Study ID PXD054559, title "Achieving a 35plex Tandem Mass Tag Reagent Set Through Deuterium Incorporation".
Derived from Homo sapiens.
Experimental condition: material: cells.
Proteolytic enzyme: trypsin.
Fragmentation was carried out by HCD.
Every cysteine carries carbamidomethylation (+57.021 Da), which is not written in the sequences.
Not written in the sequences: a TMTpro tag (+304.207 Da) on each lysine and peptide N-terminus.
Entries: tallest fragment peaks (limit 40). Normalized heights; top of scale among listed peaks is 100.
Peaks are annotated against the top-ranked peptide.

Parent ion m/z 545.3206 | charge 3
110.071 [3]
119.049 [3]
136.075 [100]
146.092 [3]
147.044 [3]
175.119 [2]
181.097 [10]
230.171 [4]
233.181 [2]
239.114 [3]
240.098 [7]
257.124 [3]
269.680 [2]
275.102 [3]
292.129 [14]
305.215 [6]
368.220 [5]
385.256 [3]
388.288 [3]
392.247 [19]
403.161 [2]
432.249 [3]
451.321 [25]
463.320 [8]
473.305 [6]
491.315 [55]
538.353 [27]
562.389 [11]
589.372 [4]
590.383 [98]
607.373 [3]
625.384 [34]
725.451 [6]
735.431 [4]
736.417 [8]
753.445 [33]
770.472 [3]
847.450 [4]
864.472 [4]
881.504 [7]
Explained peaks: {"y1 +K": 451.32, "y2 +S": 538.35, "y2++": 269.68, "y3 +S": 625.38, "b1 +S": 392.25, "b2 +V": 491.32, "b3 +V": 590.38, "b4 +Y": 753.45, "b5 +Q": 881.50, "y3-H2O": 607.37, "y4-NH3": 736.42, "y4-H2O++": 368.22, "y5-H2O++": 432.25, "b2-H2O": 473.31, "b4-H2O": 735.43, "b5-NH3": 864.47, "a2": 463.32, "a3": 562.39, "a4": 725.45, "int QQ": 257.12, "int YQ": 292.13, "imm Y": 136.08, "tag ion": 305.22}
Putative peptide: SVVYQQSSK
Match confidence: almost certain
Formula: C60[13C]14H122N14[15N]4O22
Calculated mass: 1632.9332 Da
Explained intensity: 88%
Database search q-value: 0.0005
Protein match: Ubiquitin carboxyl-terminal hydrolase 10 (USP10, Q14694)
Location: 612-620
Organism: Homo sapiens
Neutral mass: 1632.940 Da
Residues whose order the peaks leave open: none